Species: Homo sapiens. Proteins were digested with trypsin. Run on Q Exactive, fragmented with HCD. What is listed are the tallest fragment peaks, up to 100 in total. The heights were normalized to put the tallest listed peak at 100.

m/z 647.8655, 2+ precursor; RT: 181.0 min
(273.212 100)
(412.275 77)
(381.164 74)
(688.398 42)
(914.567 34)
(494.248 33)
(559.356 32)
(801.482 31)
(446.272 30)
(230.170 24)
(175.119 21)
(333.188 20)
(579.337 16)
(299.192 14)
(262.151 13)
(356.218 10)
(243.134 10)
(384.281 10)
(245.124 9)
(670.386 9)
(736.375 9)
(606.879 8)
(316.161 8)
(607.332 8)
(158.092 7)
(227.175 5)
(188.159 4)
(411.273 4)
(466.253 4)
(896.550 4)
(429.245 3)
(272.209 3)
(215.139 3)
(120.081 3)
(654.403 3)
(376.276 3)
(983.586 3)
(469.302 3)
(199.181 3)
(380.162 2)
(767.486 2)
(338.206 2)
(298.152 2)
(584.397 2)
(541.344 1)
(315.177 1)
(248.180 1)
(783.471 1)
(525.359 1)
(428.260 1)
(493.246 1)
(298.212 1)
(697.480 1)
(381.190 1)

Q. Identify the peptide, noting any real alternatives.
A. (tmt)-C(triox)LIEILASR, 90%

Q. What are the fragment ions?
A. 381.164 -> b1 | 688.398 -> y6 | 914.567 -> y8 | 494.248 -> b2 | 559.356 -> y5 | 801.482 -> y7 | 446.272 -> y4 | 230.170 -> tag ion | 175.119 -> y1 | 333.188 -> y3 | 579.337 -> a3 | 262.151 -> y2 | 356.218 -> int. LIE | 243.134 -> int. IE | 245.124 -> y2-NH3 | 670.386 -> y6-H2O | 736.375 -> b4 | 316.161 -> y3-NH3 | 607.332 -> b3 | 158.092 -> y1-NH3 | 227.175 -> int. LI | 466.253 -> a2 | 896.550 -> y8-H2O | 429.245 -> y4-NH3 | 215.139 -> int. IE-CO | 469.302 -> int. LIEI | 199.181 -> int. LI-CO | 338.206 -> int. LIE-H2O | 541.344 -> y5-H2O | 315.177 -> y3-H2O | 783.471 -> y7-H2O | 428.260 -> y4-H2O | 298.212 -> int. ILA

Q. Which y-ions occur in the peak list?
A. y1, y2, y3, y4, y5, y6, y7 and y8.

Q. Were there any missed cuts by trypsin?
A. No, none.

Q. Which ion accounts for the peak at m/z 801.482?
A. At m/z 801.482 the ion is y7, which denotes the last 7 residues (IEILASR), charge 1+.